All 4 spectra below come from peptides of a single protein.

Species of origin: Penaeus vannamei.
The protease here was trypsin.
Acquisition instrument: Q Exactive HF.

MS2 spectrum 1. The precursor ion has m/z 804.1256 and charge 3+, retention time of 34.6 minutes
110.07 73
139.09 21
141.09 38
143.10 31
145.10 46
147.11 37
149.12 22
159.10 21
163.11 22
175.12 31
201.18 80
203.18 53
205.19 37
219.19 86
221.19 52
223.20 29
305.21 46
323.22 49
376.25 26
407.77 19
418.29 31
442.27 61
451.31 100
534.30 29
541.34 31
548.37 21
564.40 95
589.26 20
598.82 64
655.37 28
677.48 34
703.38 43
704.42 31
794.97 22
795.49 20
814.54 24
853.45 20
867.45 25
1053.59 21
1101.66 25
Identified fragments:
  110.07 imm(H)
  407.77 y4++
  442.27 b1
  451.31 y1
  534.30 b7++
  541.34 b2
  564.40 y2
  598.82 b8++
  655.37 b9++
  677.48 y3
  814.54 y4
  867.45 b13++
  1101.66 y7
Rank 1: (+304.21)-HVNLGQNEITADHIIK(+304.21)
Probability: 0.99

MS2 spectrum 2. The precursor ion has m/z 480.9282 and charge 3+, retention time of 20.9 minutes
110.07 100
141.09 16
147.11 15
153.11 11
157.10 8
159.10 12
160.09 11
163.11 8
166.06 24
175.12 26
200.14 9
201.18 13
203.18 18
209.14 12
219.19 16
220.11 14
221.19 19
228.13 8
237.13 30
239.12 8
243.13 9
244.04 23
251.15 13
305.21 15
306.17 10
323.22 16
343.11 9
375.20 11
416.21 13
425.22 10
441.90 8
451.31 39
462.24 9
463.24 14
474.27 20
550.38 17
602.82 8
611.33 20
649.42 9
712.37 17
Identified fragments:
  110.07 imm(H)
  175.12 y1
  209.14 a2
  237.13 b2
  243.13 internal LE
  251.15 internal HL
  306.17 y5++
  375.20 y3
  416.21 y7-H2O++
  425.22 y7++
  474.27 y4
  602.82 y10++
  611.33 y5
  712.37 y6
Rank 1: VHLEIHTHVAER
Probability: 0.99

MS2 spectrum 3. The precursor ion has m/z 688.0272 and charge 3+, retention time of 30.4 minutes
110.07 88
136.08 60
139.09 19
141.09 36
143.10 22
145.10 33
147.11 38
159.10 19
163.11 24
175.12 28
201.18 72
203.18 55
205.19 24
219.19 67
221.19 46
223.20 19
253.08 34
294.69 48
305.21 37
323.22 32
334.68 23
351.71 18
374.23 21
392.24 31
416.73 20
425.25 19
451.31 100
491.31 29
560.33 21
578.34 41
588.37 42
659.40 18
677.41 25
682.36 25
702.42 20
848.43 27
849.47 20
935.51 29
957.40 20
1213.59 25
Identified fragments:
  110.07 imm(H)
  136.08 imm(Y)
  294.69 y2++
  305.21 tag ion
  351.71 y3++
  392.24 b1
  416.73 y4-NH3++
  425.25 y4++
  451.31 y1
  491.31 b2
  560.33 b3-H2O
  578.34 b3
  588.37 y2
  659.40 b4-H2O
  677.41 b4
  682.36 p-NH3+++
  702.42 y3
  849.47 y4
  935.51 b7
  1213.59 b9
Rank 1: (+304.21)-SVSVSGNYDFNHK(+304.21)
Probability: 0.99

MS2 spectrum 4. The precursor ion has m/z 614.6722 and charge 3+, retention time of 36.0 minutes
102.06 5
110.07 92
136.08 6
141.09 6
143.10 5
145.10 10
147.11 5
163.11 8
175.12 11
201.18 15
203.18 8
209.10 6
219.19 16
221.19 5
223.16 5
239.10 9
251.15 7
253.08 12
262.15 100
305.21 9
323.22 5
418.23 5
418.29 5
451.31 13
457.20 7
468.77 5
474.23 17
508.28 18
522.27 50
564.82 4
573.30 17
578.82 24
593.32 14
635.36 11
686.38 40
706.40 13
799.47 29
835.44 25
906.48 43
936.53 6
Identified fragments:
  102.06 imm(E)
  110.07 imm(H)
  175.12 y1
  209.10 internal AH
  223.16 internal HL-CO
  251.15 internal HL
  262.15 y2
  457.20 y4-NH3
  468.77 y8++
  474.23 y4
  522.27 b8++
  573.30 y5
  578.82 b9++
  593.32 b4
  635.36 b10++
  686.38 y6
  706.40 b5
  799.47 y7
  835.44 b6
  906.48 b7
  936.53 y8
Rank 1: (+304.21)-SGSGLEAHLIVPN(+0.98)SR
Probability: 0.98

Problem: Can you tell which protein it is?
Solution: Beta-1,3-glucan-binding protein (P81182).

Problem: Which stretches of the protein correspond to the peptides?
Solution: SGSGLEAHLIVPNSR (358-372), HVNLGQNEITADHIIK (405-420), VHLEIHTHVAER (440-451), SVSVSGNYDFNHK (733-745).

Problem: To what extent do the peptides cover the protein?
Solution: They cover 4% of the protein, 56 of its 1454 residues.